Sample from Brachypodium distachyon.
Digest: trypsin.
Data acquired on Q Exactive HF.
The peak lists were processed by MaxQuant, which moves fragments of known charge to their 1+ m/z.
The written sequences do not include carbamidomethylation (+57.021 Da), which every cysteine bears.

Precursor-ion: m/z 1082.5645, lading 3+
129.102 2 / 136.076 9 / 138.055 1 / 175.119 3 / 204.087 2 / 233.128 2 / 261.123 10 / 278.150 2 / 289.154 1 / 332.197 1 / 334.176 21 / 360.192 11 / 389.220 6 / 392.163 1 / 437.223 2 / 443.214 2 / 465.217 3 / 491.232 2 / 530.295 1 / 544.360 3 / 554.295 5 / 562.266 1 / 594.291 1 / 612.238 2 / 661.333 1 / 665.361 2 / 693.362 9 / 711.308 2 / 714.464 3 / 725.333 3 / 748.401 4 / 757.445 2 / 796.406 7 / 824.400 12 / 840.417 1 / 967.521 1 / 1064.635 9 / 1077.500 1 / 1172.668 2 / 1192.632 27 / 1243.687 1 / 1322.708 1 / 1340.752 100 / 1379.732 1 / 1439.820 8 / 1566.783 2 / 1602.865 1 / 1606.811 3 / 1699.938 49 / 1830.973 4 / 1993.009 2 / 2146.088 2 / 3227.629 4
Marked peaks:
| m/z | ion |
|---|---|
| 136.076 | imm Y |
| 612.238 | b7 |
| 1566.783 | b16 |
| 129.102 | y1-H2O |
| 392.163 | b5-H2O |
Proposed sequence: AGGHSSDGKQSVLDKVITVLDERTQVAYGSK, low, 60% or none of these, low, 40%
Neutral mass: 3244.672 Da